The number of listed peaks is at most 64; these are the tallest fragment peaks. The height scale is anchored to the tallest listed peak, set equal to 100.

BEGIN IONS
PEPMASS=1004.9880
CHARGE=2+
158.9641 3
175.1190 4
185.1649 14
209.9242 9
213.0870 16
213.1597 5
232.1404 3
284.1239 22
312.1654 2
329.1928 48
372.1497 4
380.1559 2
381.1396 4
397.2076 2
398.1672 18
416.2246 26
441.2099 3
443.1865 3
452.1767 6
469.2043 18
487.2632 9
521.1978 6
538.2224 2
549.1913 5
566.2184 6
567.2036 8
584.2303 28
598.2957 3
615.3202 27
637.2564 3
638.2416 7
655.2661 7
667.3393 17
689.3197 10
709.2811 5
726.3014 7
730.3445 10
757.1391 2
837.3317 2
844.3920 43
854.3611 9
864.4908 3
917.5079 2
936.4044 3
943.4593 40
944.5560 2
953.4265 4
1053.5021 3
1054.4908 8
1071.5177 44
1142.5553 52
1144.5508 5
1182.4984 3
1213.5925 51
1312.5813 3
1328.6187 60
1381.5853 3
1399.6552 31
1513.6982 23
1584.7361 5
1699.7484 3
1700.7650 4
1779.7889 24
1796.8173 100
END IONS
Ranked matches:
1. LVPDANADAAQVNDQASPGR: 99%
Modified residues: none
Theoretical neutral mass: 2007.9610 Da
Intensity explained: 83%
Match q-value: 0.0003
Source protein: Uncharacterized protein (NVIE_014240, A0A060HGA7)
Protein's organism: Nitrososphaera viennensis
Peaks accounted for: 1796.82 = y18, 1328.62 = y13, 1142.56 = y11, 1213.59 = y12, 329.19 = y3, 1071.52 = y10, 844.39 = y8, 943.46 = y9, 1399.66 = y14, 584.23 = int(PDANAD), 615.32 = y6, 416.22 = y4, 1779.79 = y18-NH3, 1513.70 = y15, 284.12 = int(PDA), 398.17 = int(PDAN), 469.20 = int(PDANA), 213.09 = int(PD), 185.16 = a2, 730.34 = y7, 487.26 = y5, 1054.49 = y10-NH3, 1584.74 = y16, 213.16 = b2, 372.15 = int(DANA), 175.12 = y1, 1700.77 = y17 isotope, 598.30 = y6-NH3, 1699.75 = y17, 232.14 = y2, 1053.50 = y10-H2O, 312.17 = y3-NH3

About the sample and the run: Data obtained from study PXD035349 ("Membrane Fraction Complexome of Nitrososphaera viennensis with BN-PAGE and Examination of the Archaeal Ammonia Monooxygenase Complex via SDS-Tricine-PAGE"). This one is from Nitrososphaera viennensis EN76. Proteins were proteolysed with trypsin. Instrument used: Q Exactive HF. The peak lists were processed by MaxQuant, which moves fragments of known charge to their 1+ m/z.